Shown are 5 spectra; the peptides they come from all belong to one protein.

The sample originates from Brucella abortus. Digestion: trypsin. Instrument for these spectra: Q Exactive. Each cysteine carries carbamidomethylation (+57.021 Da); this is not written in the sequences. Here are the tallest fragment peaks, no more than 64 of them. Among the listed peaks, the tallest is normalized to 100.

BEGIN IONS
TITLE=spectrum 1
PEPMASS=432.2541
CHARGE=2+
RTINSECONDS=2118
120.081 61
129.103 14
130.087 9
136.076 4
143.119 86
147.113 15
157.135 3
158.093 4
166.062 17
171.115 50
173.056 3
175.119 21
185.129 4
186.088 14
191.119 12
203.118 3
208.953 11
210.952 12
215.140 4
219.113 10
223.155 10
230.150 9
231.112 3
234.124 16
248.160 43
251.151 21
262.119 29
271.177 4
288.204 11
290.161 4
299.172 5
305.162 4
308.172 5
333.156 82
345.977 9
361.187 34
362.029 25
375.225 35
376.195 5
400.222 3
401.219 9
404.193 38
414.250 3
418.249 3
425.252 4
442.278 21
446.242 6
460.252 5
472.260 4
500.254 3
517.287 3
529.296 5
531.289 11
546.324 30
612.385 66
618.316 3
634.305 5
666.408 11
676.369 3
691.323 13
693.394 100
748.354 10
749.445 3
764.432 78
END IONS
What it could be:
* VAFNAITK (99%)
What each peak is: F immonium 120.081 | y1-H2O 129.103 | y1-NH3 130.087 | a2 143.119 | y1 147.113 | internal-AI-CO 157.135 | internal-NA-CO 158.093 | b2 171.115 | internal-AI 185.129 | internal-NA 186.088 | internal-AF-CO 191.119 | internal-IT 215.140 | internal-AF 219.113 | y2-H2O 230.150 | internal-FN-CO 234.124 | y2 248.160 | internal-FN 262.119 | internal-NAI 299.172 | internal-AFN 333.156 | internal-NAIT 400.222 | internal-AFNA 404.193 | internal-FNAI 446.242 | y5-NH3 529.296 | y5 546.324 | y6-NH3 676.369 | y6 693.394 | y7 764.432
Likely interfering peptide: IHGLPGLR, 2+, precursor 431.77. Ions: y1 175.119 | b2 251.151 | y2 288.204 | b3 308.172 | y4 442.278 | y6 612.385 | y7 749.445

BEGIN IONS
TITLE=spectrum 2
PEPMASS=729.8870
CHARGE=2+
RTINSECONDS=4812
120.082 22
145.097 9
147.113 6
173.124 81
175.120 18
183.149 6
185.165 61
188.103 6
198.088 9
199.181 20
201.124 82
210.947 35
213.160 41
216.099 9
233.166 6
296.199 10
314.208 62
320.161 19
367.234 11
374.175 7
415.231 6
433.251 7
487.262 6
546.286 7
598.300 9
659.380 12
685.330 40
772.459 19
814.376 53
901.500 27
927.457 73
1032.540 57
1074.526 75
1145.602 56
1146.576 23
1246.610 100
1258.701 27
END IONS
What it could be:
* LVTAFLESFFER (99%)
What each peak is: F immonium 120.082 | y1 175.120 | a2 185.165 | internal-VT 201.124 | b2 213.160 | b3-H2O 296.199 | b3 314.208 | internal-TAF 320.161 | b4-H2O 367.234 | y4 598.300 | y5 685.330 | y6 814.376 | y7 927.457 | y8 1074.526 | y10 1246.610

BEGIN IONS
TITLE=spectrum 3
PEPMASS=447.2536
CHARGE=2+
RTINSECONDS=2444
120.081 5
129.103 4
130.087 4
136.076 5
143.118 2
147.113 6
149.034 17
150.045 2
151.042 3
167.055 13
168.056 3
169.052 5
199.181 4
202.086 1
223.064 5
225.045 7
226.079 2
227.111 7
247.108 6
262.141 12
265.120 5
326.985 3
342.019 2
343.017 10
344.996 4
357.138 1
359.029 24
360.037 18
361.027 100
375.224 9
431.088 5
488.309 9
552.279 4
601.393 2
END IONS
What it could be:
* EYIIIDK (99%)
What each peak is: y1-H2O 129.103 | y1-NH3 130.087 | Y immonium 136.076 | y1 147.113 | y2 262.141 | a2 265.120 | y3 375.224 | y4 488.309 | y5 601.393

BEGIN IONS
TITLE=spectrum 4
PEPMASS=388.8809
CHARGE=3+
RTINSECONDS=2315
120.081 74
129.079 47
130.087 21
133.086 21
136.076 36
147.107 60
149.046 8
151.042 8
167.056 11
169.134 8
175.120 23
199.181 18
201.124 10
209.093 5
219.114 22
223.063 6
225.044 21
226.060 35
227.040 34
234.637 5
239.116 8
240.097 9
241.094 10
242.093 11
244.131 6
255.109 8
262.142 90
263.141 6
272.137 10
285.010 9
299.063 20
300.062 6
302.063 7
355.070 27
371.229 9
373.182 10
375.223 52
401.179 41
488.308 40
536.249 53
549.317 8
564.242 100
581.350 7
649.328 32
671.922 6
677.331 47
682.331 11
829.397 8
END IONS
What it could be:
* DREYIIIDK (99%)
What each peak is: y1-NH3 130.087 | Y immonium 136.076 | y2-H2O 244.131 | b2-NH3 255.109 | y2 262.142 | b2 272.137 | a3 373.182 | y3 375.223 | b3 401.179 | y4 488.308 | a4 536.249 | b4 564.242 | a5 649.328 | b5 677.331

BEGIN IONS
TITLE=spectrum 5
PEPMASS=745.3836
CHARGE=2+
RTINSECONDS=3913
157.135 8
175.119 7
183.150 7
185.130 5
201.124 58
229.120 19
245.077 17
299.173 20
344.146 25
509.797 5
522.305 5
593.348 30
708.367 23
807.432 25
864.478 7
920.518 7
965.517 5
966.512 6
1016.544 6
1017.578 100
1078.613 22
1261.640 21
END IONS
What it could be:
* DIDEPLVDAYLAR (99%)
What each peak is: internal-LA-CO 157.135 | y1 175.119 | internal-LA 185.130 | a2 201.124 | b2 229.120 | internal-DE 245.077 | b3 344.146 | y4 522.305 | y5 593.348 | y6 708.367 | y7 807.432 | y8 920.518 | y9 1017.578 | y11 1261.640

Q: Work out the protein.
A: DNA topoisomerase 1 (topA, Q578A3).

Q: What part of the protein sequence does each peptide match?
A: VAFNAITK (110-117), DIDEPLVDAYLAR (129-141), DREYIIIDK (500-508), EYIIIDK (502-508), LVTAFLESFFER (519-530).

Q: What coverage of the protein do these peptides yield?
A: 42 out of 877 residues (5%).